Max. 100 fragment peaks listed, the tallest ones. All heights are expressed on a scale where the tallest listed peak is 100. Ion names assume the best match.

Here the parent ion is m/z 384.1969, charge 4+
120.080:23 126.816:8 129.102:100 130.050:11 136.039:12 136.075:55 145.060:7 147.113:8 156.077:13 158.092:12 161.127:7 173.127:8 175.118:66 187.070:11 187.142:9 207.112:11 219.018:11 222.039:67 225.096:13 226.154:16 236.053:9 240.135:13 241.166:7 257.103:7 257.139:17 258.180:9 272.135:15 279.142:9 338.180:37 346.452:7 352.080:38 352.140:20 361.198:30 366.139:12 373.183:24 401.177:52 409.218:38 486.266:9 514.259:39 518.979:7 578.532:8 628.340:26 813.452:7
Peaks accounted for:
y1	175.12
imm. Y	136.08
b3	401.18
b4	514.26
y3	409.22
y2	338.18
b6-H2O^2	361.20
a3	373.18
int PK	226.15
b2	272.14
y1-NH3	158.09
int GE	187.07
a4	486.27
Sequence: RDELPKGEEAAYR
Assignment confidence: 0.99
Could also be: none close
Modifications: none | Formula: C65H104N20O23 | Calculated monoisotopic mass: 1532.7583 Da | Error: +0.1 ppm | Bond coverage: 6 of 12 | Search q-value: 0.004 | Observed mass: 1532.758 Da | Residues whose order the peaks leave open: R1-D2, P5-A10

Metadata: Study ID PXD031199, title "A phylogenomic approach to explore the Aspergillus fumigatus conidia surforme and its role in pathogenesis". Trypsin shaving of 1e9 conidia for 5 min at 37 C, filtered, acidified, dried; nanoLC (C18, 90 min gradient) on Q Exactive HF, Top15 DDA, positive mode. Recorded for this sample: material: conidial surface peptides (trypsin shaving); medium: potato dextrose agar. Proteolysis was carried out with trypsin. The peptides were measured on Q Exactive HF.